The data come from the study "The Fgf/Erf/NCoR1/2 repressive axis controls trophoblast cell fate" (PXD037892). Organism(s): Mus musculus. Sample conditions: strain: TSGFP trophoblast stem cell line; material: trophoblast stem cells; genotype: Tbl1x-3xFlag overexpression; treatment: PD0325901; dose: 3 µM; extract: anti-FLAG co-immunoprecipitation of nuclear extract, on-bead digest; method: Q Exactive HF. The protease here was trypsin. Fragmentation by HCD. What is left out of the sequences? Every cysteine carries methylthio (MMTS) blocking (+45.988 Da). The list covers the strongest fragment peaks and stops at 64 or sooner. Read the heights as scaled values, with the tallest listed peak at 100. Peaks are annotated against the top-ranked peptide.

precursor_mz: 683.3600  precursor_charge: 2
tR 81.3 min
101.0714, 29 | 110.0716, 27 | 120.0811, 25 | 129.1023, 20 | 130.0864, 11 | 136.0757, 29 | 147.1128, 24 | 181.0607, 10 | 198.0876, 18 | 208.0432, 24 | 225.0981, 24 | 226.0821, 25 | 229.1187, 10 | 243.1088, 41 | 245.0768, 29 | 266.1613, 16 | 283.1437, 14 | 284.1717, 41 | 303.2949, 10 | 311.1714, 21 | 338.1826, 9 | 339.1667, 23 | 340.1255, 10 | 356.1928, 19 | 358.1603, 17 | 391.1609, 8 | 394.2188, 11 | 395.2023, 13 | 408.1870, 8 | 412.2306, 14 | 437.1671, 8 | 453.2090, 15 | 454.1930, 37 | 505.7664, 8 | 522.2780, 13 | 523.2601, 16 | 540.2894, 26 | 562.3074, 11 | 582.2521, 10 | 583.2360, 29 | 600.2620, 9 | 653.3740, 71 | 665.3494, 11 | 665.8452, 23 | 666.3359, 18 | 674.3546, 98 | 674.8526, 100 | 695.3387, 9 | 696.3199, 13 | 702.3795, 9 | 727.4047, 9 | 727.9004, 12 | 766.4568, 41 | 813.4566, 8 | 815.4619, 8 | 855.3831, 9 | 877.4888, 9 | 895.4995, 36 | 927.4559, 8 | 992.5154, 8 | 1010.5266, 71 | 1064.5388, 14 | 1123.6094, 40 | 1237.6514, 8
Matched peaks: y1 = 147.1128, y2 = 284.1717, y3 = 412.2306, y4 = 540.2894, y5 = 653.3740, y6 = 766.4568, y7 = 895.4995, y8 = 1010.5266, y8^2 = 505.7664, y9 = 1123.6094, y9^2 = 562.3074, y10 = 1237.6514, b2 = 243.1088, b3 = 356.1928, b5 = 600.2620, y1-H2O = 129.1023, y1-NH3 = 130.0864, y2-H2O = 266.1613, y3-H2O = 394.2188, y3-NH3 = 395.2023, y4-H2O = 522.2780, y4-NH3 = 523.2601, y7-H2O = 877.4888, y8-H2O = 992.5154, b2-H2O = 225.0981, b2-NH3 = 226.0821, b3-H2O = 338.1826, b3-NH3 = 339.1667, b4-H2O = 453.2090, b4-NH3 = 454.1930, b5-H2O = 582.2521, b5-NH3 = 583.2360, b6-H2O = 695.3387, b6-NH3 = 696.3199, b9-H2O = 1064.5388, a1 = 101.0714, precursor-H2O^2 = 674.3546, precursor-NH3^2 = 674.8526, int(LD) = 229.1187, int(DE) = 245.0768, int(LDE) = 358.1603, imm. H = 110.0716
ID: QNLDEILQQHK (99%)
Mods: none; Molecular formula: C58H96N18O20; Theoretical neutral mass: 1364.7048 Da; Error: +0.5 ppm; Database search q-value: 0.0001; Protein match: Nuclear receptor corepressor 2 (Ncor2, Q9WU42); Location: 656-666; Neutral mass: 1364.705 Da; Residues the ladder does not order: none